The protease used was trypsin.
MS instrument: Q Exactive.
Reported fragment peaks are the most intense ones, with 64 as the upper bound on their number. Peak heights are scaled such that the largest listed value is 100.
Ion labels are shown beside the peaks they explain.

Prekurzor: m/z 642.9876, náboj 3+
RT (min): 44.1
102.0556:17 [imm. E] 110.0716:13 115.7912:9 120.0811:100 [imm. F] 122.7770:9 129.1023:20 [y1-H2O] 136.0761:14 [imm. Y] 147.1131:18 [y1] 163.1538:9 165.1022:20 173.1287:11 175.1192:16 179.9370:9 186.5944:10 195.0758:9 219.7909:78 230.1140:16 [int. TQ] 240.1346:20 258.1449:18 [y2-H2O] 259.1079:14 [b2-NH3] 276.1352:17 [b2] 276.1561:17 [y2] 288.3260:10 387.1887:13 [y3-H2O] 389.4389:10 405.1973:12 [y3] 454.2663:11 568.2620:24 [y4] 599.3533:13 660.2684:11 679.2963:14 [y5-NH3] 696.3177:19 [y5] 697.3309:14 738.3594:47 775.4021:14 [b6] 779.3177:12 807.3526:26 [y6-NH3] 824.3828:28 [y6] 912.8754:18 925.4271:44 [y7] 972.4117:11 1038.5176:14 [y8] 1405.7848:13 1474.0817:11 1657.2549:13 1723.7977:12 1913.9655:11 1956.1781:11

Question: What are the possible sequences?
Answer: FQKEIENLTQQYEEK - high, 99%

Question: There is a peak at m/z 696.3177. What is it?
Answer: The signal at m/z 696.3177 is annotated y5: the last 5 residues (QYEEK), charge 1+.

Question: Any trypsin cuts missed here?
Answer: 1 missed: after K3.

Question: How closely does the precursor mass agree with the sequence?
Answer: The theoretical value, m/z 642.9863, yields a relative error of +2.0 ppm.